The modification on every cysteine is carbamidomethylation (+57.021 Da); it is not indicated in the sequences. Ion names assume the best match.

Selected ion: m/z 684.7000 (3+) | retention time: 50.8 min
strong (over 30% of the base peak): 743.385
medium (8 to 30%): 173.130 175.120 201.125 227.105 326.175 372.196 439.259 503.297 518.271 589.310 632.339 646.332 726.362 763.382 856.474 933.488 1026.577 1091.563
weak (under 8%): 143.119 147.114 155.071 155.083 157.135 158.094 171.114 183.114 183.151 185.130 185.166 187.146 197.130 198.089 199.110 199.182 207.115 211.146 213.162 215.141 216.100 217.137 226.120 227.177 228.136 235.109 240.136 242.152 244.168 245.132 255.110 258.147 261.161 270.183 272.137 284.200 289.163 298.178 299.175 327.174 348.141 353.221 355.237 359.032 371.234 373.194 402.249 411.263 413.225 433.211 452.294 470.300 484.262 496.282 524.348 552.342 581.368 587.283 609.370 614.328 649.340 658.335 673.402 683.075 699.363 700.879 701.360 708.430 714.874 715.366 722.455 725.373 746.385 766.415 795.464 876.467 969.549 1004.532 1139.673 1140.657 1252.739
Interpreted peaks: 158.094 -> y1-NH3, 175.120 -> y1, 198.089 -> int SAG-H2O, 207.115 -> a2, 216.100 -> int SAG, 235.109 -> b2, 242.152 -> int VAA, 272.137 -> y2-NH3, 284.200 -> int LVA, 289.163 -> y2, 348.141 -> b3-H2O, 355.237 -> int LVAA, 373.194 -> int AGLM, 402.249 -> y3, 503.297 -> y4, 614.328 -> y5-H2O, 632.339 -> y5, 649.340 -> b6, 763.382 -> y6, 876.467 -> y7, 933.488 -> y8, 1004.532 -> y9, 1091.563 -> y10
Putative peptide: FSMLVAAIQSAGLMETLNR
How sure: 0.99
PTMs: none; Chemical formula: C89H150N24O27S2; Theoretical neutral mass: 2051.0544 Da; Precursor mass error: +11.6 ppm; Backbone bonds with an ion: 12 of 18; Protein match: Transforming growth factor-beta-induced protein ig-h3 (Tgfbi, D4A8G5); Taxon: Rattus norvegicus; Observed mass: 2051.078 Da

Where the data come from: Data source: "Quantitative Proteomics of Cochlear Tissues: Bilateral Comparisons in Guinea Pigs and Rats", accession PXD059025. Species in the dataset: Rattus norvegicus and Cavia porcellus. Conditions of this sample: run type: fraction series; material: cochlea (whole tissue); health: healthy; extract: SDS-PAGE in-gel trypsin digest; fraction: gel slice 4. The protease here was trypsin. Precursors were fragmented using HCD; instrument: Q Exactive.